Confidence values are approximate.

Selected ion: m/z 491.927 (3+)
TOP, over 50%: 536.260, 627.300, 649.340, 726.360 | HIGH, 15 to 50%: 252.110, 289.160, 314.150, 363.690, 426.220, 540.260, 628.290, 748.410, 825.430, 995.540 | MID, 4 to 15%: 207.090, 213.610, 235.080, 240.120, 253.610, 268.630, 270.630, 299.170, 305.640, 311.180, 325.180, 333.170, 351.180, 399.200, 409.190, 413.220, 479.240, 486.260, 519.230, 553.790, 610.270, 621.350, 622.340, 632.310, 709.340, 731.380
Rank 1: HNVQGIVVSNHGGR 0.99
PTMs: none
Calculated monoisotopic mass: 1472.7597 Da
Matched intensity: 91%
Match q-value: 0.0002
Protein match: 2-Hydroxyacid oxidase 2 (Hao2, Q07523)
Observed mass: 1472.759 Da
Peak assignments:
213.610 y4++
235.080 b2-NH3+
240.120 b4++
252.110 b2+
268.630 b5++
289.160 y3+
299.170 QGI internal
305.640 y6-NH3++
314.150 y6++
325.180 b6++
333.170 b3-H2O+
351.180 b3+
363.690 y7++
399.200 NVQG internal
409.190 y4-NH3+
413.220 y8++
426.220 y4+
479.240 b4+
486.260 prec-NH3+++
519.230 b5-NH3+
536.260 b5+
540.260 y5+
553.790 y11-NH3++
610.270 y6-NH3+
621.350 a6+
627.300 y6+
632.310 b6-NH3+
649.340 b6+
709.340 y7-NH3+
726.360 y7+
731.380 b7-NH3+
748.410 b7+
825.430 y8+
995.540 y10+

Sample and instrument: organism=Rattus norvegicus. The peptides result from digestion with trypsin. Spectra were acquired on Q Exactive HF-X.